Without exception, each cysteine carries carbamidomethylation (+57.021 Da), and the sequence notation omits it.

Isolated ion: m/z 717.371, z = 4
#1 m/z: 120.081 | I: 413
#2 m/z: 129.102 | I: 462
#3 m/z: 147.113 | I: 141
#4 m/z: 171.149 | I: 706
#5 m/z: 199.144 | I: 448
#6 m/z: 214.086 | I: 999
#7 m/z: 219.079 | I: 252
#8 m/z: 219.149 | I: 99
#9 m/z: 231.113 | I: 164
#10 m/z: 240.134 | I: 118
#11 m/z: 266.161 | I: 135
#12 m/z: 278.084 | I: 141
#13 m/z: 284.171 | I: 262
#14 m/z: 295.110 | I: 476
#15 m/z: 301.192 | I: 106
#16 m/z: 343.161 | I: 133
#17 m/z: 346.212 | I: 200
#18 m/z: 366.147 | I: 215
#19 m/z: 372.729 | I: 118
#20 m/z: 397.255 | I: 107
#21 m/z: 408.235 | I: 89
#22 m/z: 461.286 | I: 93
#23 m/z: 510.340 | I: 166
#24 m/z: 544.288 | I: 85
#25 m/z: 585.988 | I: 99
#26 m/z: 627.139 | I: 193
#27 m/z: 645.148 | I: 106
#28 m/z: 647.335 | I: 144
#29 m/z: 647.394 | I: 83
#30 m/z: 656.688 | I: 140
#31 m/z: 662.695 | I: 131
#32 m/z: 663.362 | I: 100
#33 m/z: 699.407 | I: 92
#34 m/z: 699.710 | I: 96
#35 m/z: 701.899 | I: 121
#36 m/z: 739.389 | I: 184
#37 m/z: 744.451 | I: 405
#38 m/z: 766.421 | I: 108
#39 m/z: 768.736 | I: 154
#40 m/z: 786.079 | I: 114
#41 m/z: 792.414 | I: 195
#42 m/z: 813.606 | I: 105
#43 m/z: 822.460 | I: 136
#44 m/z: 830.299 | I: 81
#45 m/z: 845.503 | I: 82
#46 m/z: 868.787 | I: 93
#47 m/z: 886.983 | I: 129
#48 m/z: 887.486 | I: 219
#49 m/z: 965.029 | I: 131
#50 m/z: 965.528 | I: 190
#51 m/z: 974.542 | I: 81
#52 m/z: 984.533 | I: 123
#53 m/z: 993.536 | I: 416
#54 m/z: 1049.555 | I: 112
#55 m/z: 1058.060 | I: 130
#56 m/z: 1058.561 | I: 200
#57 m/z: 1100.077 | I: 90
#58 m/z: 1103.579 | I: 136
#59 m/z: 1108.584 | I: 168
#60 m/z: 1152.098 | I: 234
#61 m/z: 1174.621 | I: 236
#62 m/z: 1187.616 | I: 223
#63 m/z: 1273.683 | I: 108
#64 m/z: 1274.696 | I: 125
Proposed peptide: VVFM[+15.9949]ASTEGGVEIEKVAEETPHLIHK, probability 99%
Molecular formula: C127H204N32O41S; Calculated monoisotopic mass: 2865.4582 Da; Explained intensity: 68%; Bond coverage: 21 of 25; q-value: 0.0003; Source protein: Succinate--CoA ligase [ADP-forming] subunit beta (sucC, P0A838); Protein's organism: Escherichia coli; Order not fixed by the main ion series: G10-V11, I13-K15
Ion assignments:
#1 m/z: 120.081 | I: 413 (imm F)
#2 m/z: 129.102 | I: 462 (y1-H2O)
#3 m/z: 147.113 | I: 141 (y1)
#4 m/z: 171.149 | I: 706 (a2)
#5 m/z: 199.144 | I: 448 (b2)
#6 m/z: 214.086 | I: 999 (?)
#7 m/z: 219.079 | I: 252 (int. M[+15.9949]A)
#8 m/z: 219.149 | I: 99 (?)
#9 m/z: 231.113 | I: 164 (?)
#10 m/z: 240.134 | I: 118 (?)
#11 m/z: 266.161 | I: 135 (y2-H2O)
#12 m/z: 278.084 | I: 141 (?)
#13 m/z: 284.171 | I: 262 (y2)
#14 m/z: 295.110 | I: 476 (int. FM[+15.9949])
#15 m/z: 301.192 | I: 106 (?)
#16 m/z: 343.161 | I: 133 (int. EGGV)
#17 m/z: 346.212 | I: 200 (b3)
#18 m/z: 366.147 | I: 215 (int. FM[+15.9949]A)
#19 m/z: 372.729 | I: 118 (y6++)
#20 m/z: 397.255 | I: 107 (y3)
#21 m/z: 408.235 | I: 89 (?)
#22 m/z: 461.286 | I: 93 (int. PHLI)
#23 m/z: 510.340 | I: 166 (y4)
#24 m/z: 544.288 | I: 85 (?)
#25 m/z: 585.988 | I: 99 (?)
#26 m/z: 627.139 | I: 193 (?)
#27 m/z: 645.148 | I: 106 (?)
#28 m/z: 647.335 | I: 144 (?)
#29 m/z: 647.394 | I: 83 (y5)
#30 m/z: 656.688 | I: 140 (?)
#31 m/z: 662.695 | I: 131 (y18+++)
#32 m/z: 663.362 | I: 100 (?)
#33 m/z: 699.407 | I: 92 (?)
#34 m/z: 699.710 | I: 96 (?)
#35 m/z: 701.899 | I: 121 (?)
#36 m/z: 739.389 | I: 184 (y20+++)
#37 m/z: 744.451 | I: 405 (y6)
#38 m/z: 766.421 | I: 108 (?)
#39 m/z: 768.736 | I: 154 (?)
#40 m/z: 786.079 | I: 114 (?)
#41 m/z: 792.414 | I: 195 (?)
#42 m/z: 813.606 | I: 105 (?)
#43 m/z: 822.460 | I: 136 (y14++)
#44 m/z: 830.299 | I: 81 (?)
#45 m/z: 845.503 | I: 82 (y7)
#46 m/z: 868.787 | I: 93 (?)
#47 m/z: 886.983 | I: 129 (y15++)
#48 m/z: 887.486 | I: 219 (y15++ isotope)
#49 m/z: 965.029 | I: 131 (y17++)
#50 m/z: 965.528 | I: 190 (y17++ isotope)
#51 m/z: 974.542 | I: 81 (y8)
#52 m/z: 984.533 | I: 123 (y18-H2O++)
#53 m/z: 993.536 | I: 416 (y18++)
#54 m/z: 1049.555 | I: 112 (?)
#55 m/z: 1058.060 | I: 130 (y19++)
#56 m/z: 1058.561 | I: 200 (y19++ isotope)
#57 m/z: 1100.077 | I: 90 (y20-NH3++)
#58 m/z: 1103.579 | I: 136 (y9)
#59 m/z: 1108.584 | I: 168 (y20++)
#60 m/z: 1152.098 | I: 234 (y21++)
#61 m/z: 1174.621 | I: 236 (y10)
#62 m/z: 1187.616 | I: 223 (y22++)
#63 m/z: 1273.683 | I: 108 (y11)
#64 m/z: 1274.696 | I: 125 (y11 isotope)

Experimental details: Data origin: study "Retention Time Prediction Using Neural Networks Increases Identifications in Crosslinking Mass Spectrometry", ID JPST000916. The sample comes from Escherichia coli. The sample: material: Fanconi anaemia monoubiquitin ligase complex; extract: SCX fractionation; fraction: SCX 25 to 28. Digestion protease: trypsin. The mass spectrometer used for acquisition was Q Exactive.